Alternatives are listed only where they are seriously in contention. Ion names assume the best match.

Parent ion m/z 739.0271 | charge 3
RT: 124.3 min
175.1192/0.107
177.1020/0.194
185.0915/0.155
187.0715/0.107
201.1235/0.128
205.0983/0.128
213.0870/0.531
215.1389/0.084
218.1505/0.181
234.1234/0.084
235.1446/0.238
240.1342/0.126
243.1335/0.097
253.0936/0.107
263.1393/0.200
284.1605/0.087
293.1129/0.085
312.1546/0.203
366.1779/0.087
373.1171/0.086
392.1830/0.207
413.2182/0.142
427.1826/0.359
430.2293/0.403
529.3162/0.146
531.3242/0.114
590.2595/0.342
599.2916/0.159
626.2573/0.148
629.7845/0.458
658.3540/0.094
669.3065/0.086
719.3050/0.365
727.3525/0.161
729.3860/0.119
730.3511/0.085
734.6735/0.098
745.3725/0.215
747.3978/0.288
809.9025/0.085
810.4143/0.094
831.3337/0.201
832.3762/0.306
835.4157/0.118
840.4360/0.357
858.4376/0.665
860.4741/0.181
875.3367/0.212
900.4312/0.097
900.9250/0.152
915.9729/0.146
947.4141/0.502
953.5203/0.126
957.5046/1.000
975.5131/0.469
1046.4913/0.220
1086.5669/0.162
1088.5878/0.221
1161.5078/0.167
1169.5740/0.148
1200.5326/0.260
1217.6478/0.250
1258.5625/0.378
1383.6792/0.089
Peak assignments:
mz,ion
185.0915,internal PD-CO
187.0715,internal DA
201.1235,y2-NH3
213.0870,internal PD
215.1389,internal LE-CO
218.1505,y2
243.1335,internal LE
312.1546,internal VPD
373.1171,internal C[+57.0215]PD
413.2182,b4-NH3
427.1826,internal PDVD
430.2293,y4
529.3162,b5
590.2595,y5
629.7845,y11²⁺
658.3540,b6
669.3065,internal PDVDLE
719.3050,y6
729.3860,b7
832.3762,y7
840.4360,b8-H2O
858.4376,b8
947.4141,y8
957.5046,b9
1046.4913,y9
1161.5078,y10
1169.5740,b11
1258.5625,y11
1383.6792,b13
Top hit: KGPFVEAEVPDVDLEC[+57.0215]PDAK
Est. probability: 0.99
Mods: carbamidomethylation on C16; Elemental formula: C97H151N23O34S; Calculated monoisotopic mass: 2214.0515 Da; Precursor error: +3.6 ppm; Intensity explained: 58%; Cleavages seen: 13 of 19; Protein match: Neuroblast differentiation-associated protein AHNAK (AHNAK, Q09666); Protein positions: 1818-1837; Taxon: Homo sapiens; Order not fixed by the main ion series: K1-V5, P17-D18, A19-K20

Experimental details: Organism(s): Homo sapiens. The sample: material: peripheral blood mononuclear cell nuclear extract; treatment: none (nuclear proteome); extract: nuclear extract, FASP digest; method: label-free, SAX fractionation; fraction: SAX pH 3. Fragment ions were generated by HCD.